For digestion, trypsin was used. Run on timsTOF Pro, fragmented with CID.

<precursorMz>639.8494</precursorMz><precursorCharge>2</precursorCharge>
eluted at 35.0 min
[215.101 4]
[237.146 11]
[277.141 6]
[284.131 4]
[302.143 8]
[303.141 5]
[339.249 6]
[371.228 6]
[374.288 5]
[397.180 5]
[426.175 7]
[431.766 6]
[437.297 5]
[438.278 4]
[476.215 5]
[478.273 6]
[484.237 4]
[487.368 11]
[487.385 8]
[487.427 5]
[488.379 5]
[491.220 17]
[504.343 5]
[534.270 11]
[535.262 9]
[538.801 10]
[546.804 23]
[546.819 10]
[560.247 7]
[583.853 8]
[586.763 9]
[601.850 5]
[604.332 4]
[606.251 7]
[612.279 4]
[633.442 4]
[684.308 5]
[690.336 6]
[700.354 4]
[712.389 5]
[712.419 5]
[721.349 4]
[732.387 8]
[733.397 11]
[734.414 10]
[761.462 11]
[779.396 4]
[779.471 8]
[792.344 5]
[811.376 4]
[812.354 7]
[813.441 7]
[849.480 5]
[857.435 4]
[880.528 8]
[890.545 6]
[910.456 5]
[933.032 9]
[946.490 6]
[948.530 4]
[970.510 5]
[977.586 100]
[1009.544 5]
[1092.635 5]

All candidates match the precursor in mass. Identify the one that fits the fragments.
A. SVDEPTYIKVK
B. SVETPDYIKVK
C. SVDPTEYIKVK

Choice C, SVDPTEYIKVK.

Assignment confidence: confident, 99%
Interpreted peaks:
284.13 b3-H2O
302.14 b3
431.77 y7-H2O++
487.37 y4
491.22 internal-PTEY
546.80 y9++
761.46 y6-H2O
779.47 y6
792.34 b7
880.53 y7
977.59 y8